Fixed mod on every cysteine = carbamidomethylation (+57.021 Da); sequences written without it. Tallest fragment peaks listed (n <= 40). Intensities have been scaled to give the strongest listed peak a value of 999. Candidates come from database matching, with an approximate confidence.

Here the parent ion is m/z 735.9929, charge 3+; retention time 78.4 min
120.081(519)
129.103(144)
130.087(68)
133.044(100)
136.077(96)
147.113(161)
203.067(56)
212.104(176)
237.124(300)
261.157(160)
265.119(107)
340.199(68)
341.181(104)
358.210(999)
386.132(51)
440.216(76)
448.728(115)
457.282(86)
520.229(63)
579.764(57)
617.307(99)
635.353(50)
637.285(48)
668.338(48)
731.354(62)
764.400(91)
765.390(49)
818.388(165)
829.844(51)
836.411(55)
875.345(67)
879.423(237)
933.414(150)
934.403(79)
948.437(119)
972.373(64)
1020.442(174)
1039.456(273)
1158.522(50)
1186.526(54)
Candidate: ITRYTEDCFSDSNCVPNK - confident
Modifications: only the fixed ones
Chemical formula: C91H140N26O34S2
Calculated monoisotopic mass: 2204.9467 Da
Share of listed intensity explained: 87%
Backbone bonds with an ion: 13 of 17
Residues whose order the peaks leave open: I1-T5
Fragment ions: 120.08 -> imm. F, 129.10 -> y1-H2O, 130.09 -> y1-NH3, 133.04 -> imm. C(cam), 136.08 -> imm. Y, 147.11 -> y1, 203.07 -> int. SD, 212.10 -> int. PN, 237.12 -> int. YT-CO, 261.16 -> y2, 265.12 -> int. YT, 340.20 -> y3-H2O, 341.18 -> y3-NH3, 358.21 -> y3, 440.22 -> b7^2, 457.28 -> y4, 520.23 -> b8^2, 617.31 -> y5, 635.35 -> b5, 637.29 -> b10^2, 731.35 -> y6, 764.40 -> b6, 818.39 -> y7, 875.35 -> b14^2, 879.42 -> b7, 933.41 -> y8, 1020.44 -> y9, 1039.46 -> b8, 1186.53 -> b9

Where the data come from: Sample organism: Homo sapiens. The enzyme used for digestion was trypsin. Which fragmentation method? HCD.